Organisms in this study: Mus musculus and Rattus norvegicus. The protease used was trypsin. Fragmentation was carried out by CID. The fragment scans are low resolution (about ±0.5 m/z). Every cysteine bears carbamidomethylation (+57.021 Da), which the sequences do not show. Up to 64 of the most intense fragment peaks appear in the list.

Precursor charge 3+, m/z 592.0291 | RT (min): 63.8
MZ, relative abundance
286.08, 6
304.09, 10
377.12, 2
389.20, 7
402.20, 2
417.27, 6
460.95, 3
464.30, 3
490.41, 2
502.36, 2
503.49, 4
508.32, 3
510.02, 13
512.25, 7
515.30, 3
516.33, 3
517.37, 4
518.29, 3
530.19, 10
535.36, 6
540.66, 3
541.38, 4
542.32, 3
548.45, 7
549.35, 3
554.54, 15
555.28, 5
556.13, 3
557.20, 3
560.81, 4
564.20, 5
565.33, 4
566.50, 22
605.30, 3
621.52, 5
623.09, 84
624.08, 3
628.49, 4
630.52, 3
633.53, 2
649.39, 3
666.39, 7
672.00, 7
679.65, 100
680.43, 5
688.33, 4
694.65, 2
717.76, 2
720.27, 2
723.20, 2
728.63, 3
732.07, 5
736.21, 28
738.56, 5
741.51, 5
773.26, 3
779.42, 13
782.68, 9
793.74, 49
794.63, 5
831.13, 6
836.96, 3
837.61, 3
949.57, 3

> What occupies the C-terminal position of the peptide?
Arginine, written R.

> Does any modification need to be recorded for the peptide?
No reportable modification.

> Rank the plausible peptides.
TSDIIILPHIILNRR (99%)

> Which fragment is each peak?
304.09 = b3; 417.27 = b4; 510.02 = y8++; 530.19 = b5; 566.50 = y9++; 623.09 = y10++; 679.65 = y11++; 736.21 = y12++; 793.74 = y13++

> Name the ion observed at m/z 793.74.
It is y13++ at m/z 793.74: the last 13 residues (DIIILPHIILNRR), charge 2+.

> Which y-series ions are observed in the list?
y8, y9, y10, y11, y12 and y13.